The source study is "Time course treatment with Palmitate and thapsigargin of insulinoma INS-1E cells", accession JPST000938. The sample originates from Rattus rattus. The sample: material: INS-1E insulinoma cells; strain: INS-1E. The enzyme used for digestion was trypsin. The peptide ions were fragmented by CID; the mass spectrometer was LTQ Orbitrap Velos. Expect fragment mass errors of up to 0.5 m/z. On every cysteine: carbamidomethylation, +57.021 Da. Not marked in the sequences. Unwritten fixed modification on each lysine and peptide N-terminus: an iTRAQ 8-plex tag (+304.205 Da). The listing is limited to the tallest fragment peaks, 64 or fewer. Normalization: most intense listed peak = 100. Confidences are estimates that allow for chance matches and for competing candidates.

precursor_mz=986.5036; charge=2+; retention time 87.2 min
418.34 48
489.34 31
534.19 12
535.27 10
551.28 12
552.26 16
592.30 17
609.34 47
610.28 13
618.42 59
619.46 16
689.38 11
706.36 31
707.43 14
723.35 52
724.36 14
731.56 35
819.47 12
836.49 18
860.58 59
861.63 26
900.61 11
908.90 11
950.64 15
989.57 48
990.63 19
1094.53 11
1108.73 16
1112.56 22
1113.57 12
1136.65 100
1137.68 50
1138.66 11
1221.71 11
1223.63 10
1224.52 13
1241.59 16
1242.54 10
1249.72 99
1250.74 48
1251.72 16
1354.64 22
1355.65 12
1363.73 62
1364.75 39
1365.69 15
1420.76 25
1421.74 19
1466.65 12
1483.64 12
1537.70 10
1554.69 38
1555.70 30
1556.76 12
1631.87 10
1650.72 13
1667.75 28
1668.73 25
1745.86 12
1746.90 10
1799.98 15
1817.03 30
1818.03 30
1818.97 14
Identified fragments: 418.34 [b1], 489.34 [b2], 534.19 [y5-H2O], 552.26 [y5], 592.30 [y6-NH3], 609.34 [y6], 610.28 [y6 isotope], 618.42 [b3], 619.46 [b3 isotope], 706.36 [y7-NH3], 707.43 [y7-NH3 isotope], 723.35 [y7], 724.36 [y7 isotope], 731.56 [b4], 819.47 [y8-NH3], 836.49 [y8], 860.58 [b5], 861.63 [b5 isotope], 989.57 [b6], 990.63 [b6 isotope], 1094.53 [y10-H2O], 1112.56 [y10], 1113.57 [y10 isotope], 1136.65 [b7], 1137.68 [b7 isotope], 1221.71 [a8], 1223.63 [y11-H2O], 1224.52 [y11-NH3], 1241.59 [y11], 1242.54 [y11 isotope], 1249.72 [b8], 1250.74 [b8 isotope], 1354.64 [y12], 1355.65 [y12 isotope], 1363.73 [b9], 1364.75 [b9 isotope], 1420.76 [b10], 1421.74 [b10 isotope], 1466.65 [y13-NH3], 1483.64 [y13], 1537.70 [y14-NH3], 1554.69 [y14], 1555.70 [y14 isotope], 1631.87 [b12], 1745.86 [b13], 1746.90 [b13 isotope], 1799.98 [b14-NH3], 1817.03 [b14], 1818.03 [b14 isotope]
Top candidate: LAELEEFINGPNNAH [0.99]
PTMs: only the fixed ones | Molecular formula: C80[13C]7H134N23[15N]O28 | Calculated mass: 1971.0005 Da | Error: -4.0 ppm | Explained intensity: 86% | Cleavages seen: 13 of 14 | Measured neutral mass: 1970.993 Da | Cleavage: one end was not made by the enzyme | Order not fixed by the main ion series: P11-N12